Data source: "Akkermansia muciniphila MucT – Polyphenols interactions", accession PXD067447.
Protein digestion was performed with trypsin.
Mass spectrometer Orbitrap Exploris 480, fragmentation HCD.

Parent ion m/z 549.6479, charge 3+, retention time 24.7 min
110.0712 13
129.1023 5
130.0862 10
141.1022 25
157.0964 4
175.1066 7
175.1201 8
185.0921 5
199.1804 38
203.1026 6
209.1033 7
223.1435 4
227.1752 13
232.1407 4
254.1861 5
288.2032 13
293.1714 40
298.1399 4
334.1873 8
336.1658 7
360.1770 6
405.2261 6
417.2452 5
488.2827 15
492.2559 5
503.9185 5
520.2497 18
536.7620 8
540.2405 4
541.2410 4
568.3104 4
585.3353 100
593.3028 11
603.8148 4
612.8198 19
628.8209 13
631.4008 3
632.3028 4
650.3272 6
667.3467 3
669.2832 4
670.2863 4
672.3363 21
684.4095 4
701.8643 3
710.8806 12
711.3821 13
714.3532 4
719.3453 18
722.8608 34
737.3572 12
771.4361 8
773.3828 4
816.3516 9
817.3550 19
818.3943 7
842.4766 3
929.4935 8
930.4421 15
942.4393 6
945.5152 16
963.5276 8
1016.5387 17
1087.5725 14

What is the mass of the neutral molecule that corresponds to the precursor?
The value is 1645.922 Da, the product of (m/z − 1.00728) and 3.

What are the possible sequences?
#1 LLPVHASSASVPAELR, probability 0.99

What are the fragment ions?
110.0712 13 immonium H
129.1023 5 unassigned
130.0862 10 unassigned
141.1022 25 unassigned
157.0964 4 unassigned
175.1066 7 unassigned
175.1201 8 y1
185.0921 5 unassigned
199.1804 38 a2
203.1026 6 unassigned
209.1033 7 int. HA
223.1435 4 unassigned
227.1752 13 b2
232.1407 4 unassigned
254.1861 5 unassigned
288.2032 13 y2
293.1714 40 y5^2+
298.1399 4 int. PAE
334.1873 8 int. PVH
336.1658 7 unassigned
360.1770 6 unassigned
405.2261 6 int. PVHA
417.2452 5 y3
488.2827 15 y4
492.2559 5 int. PVHAS
503.9185 5 unassigned
520.2497 18 unassigned
536.7620 8 unassigned
540.2405 4 unassigned
541.2410 4 unassigned
568.3104 4 y5-17
585.3353 100 y5
593.3028 11 unassigned
603.8148 4 y12-18^2+
612.8198 19 y12^2+
628.8209 13 unassigned
631.4008 3 unassigned
632.3028 4 unassigned
650.3272 6 unassigned
667.3467 3 unassigned
669.2832 4 unassigned
670.2863 4 unassigned
672.3363 21 unassigned
684.4095 4 y6
701.8643 3 unassigned
710.8806 12 y14^2+
711.3821 13 y14^2+ iso1
714.3532 4 unassigned
719.3453 18 unassigned
722.8608 34 unassigned
737.3572 12 unassigned
771.4361 8 y7
773.3828 4 unassigned
816.3516 9 unassigned
817.3550 19 unassigned
818.3943 7 unassigned
842.4766 3 y8
929.4935 8 unassigned
930.4421 15 unassigned
942.4393 6 unassigned
945.5152 16 b10-18
963.5276 8 b10
1016.5387 17 y10
1087.5725 14 y11

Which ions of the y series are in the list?
y1, y2, y3, y4, y5, y6, y7, y8, y10, y11, y12 and y14.

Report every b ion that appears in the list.
b2 and b10.

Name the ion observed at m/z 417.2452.
The identity of the m/z 417.2452 peak is y3: the last 3 residues (ELR), charge 1+.

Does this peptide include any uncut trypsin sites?
It has none.